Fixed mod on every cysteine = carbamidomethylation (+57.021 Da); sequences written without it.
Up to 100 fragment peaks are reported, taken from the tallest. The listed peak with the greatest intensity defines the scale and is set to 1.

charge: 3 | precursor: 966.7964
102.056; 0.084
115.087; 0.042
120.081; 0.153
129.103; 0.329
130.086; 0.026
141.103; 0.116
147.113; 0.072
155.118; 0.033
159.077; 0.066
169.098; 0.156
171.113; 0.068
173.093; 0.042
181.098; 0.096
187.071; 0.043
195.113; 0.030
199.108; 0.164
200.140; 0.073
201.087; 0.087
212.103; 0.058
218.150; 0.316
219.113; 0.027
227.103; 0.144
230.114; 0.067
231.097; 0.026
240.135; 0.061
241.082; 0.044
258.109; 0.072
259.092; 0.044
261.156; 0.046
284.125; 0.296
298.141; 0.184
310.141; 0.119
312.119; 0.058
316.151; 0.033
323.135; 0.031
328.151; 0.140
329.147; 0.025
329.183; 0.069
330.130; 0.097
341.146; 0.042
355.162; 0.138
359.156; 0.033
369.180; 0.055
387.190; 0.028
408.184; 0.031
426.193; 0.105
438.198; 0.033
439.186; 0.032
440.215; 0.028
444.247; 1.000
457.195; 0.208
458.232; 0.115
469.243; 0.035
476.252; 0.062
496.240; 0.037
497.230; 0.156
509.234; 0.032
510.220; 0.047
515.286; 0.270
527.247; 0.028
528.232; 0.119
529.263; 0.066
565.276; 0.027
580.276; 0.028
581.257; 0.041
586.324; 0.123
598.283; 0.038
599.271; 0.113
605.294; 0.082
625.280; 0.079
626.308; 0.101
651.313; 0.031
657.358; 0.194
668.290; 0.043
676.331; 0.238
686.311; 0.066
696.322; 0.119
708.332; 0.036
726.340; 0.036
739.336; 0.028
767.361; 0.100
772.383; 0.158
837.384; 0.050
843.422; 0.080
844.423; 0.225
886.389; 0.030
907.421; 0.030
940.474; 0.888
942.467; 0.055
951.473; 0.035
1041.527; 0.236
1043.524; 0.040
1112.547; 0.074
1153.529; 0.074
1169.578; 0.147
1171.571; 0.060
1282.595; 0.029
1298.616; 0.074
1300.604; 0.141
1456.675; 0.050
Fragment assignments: 147.113 y1, 218.150 y2, 444.247 y4, 515.286 y5, 586.324 y6, 657.358 y7, 329.183 y7 2+, 772.383 y8, 843.422 y9, 940.474 y10, 1041.527 y11, 1112.547 y12, 1169.578 y13, 1298.616 y14, 1456.675 y16, 219.113 b2, 476.252 b4, 605.294 b5, 676.331 b6, 387.190 b7 2+, 844.423 b8, 1171.571 b11, 1300.604 b12, 129.103 y1-H2O, 130.086 y1-NH3, 200.140 y2-H2O, 230.114 b4-NH3 2+, 1282.595 b12-H2O, 141.103 int AP-CO, 159.077 int AS, 169.098 int AP, 171.113 int PT-CO, 173.093 int AT, 181.098 int PT-H2O, 187.071 int EG, 199.108 int PT, 201.087 int EA, 227.103 int PE, 231.097 int TE, 240.135 int APA, 241.082 int EE-H2O, 258.109 int AEG, 259.092 int EE, 284.125 int PAD, 298.141 int EAP, 310.141 int PTE-H2O, 312.119 int EEA-H2O, 328.151 int PTE, 329.147 int AEGA, 330.130 int EEA, 355.162 int PADA, 359.156 int EAAS, 369.180 int EAPA, 457.195 int PTEE, 496.240 int PAPTE, 528.232 int PTEEA, 599.271 int PTEEAA, 625.280 int PAPTEE, 102.056 immonium E, 120.081 immonium F
Call: FAKEEAPAPTEEAASAEGATPADAAAPEAK
Posterior probability: 99%
Other contenders: none close
Modifications: none
Precursor mass error: +3.7 ppm
Backbone bonds with an ion: 22 of 29
Observed mass: 2897.367 Da
Order not fixed by the main ion series: F1-A2, K3-E4, P9-E11, S15-A16, P27-E28

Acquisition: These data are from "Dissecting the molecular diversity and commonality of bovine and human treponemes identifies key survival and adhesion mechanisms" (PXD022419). Conditions of this sample: material: cell pellet. The sample was digested using trypsin. Instrument of acquisition: Q Exactive.